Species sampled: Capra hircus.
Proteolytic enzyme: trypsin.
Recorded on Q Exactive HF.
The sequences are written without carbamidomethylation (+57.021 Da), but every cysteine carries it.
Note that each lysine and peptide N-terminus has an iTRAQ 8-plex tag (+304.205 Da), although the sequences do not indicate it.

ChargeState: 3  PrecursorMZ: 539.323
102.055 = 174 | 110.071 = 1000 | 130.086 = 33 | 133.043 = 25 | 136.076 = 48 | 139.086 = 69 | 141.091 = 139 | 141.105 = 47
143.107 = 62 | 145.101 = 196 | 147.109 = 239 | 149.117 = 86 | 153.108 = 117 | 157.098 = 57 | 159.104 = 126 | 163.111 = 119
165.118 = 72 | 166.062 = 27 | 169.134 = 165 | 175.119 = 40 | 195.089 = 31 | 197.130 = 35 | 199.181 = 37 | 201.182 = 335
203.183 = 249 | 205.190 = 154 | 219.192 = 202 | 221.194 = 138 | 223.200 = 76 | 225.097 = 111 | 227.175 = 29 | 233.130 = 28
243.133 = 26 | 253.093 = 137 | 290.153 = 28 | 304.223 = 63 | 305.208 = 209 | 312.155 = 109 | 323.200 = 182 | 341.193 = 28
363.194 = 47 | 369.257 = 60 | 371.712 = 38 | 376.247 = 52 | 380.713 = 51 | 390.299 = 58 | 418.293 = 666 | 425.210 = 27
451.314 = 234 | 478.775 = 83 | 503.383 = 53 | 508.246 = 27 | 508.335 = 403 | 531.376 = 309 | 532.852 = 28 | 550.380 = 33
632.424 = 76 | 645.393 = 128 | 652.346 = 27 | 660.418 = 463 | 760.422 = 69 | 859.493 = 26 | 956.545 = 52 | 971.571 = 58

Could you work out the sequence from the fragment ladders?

A precursor at m/z 539.323 with charge 3+ means a neutral mass of 1614.947 Da.

Beginning at water plus a proton (19.018), read the y ions from the C-terminus:
y1 451.314: +432.296 = K(+304.21)
y2 508.335: +57.021 = G
y3 645.393: +137.058 = H
y4 760.422: +115.029 = D
y5 859.493: +99.071 = V
y6 956.545: +97.052 = P
Taking the last y ion from MH+ leaves 659.41 = a stretch of undetermined residues

Starting from a proton (1.007), the b series reads from the N-terminus:
b1 418.293: +417.286 = L/I with the terminal +304.21
b2 531.376: +113.083 = L/I
b3 660.418: +129.042 = E
b 971.571: +311.153 = a stretch of undetermined residues
Last b ion to whole peptide (MH+, less water): 626.37 = a stretch of undetermined residues

The matched peptide reads LLEPVDHGK and has a calculated mass of 1614.955 Da. Telling L from I takes more than these masses.

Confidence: 99%
Assigned peaks:
mz,ion
451.314,y1
508.335,y2
645.393,y3
323.200,y3++
760.422,y4
380.713,y4++
859.493,y5
956.545,y6
478.775,y6++
418.293,b1
531.376,b2
660.418,b3
971.571,b6
371.712,y4-H2O++
390.299,a1
503.383,a2
632.424,a3
225.097,int. DH-CO
243.133,int. LE
253.093,int. DH
312.155,int. PVD
102.055,imm(E)
110.071,imm(H)
305.208,cleaved tag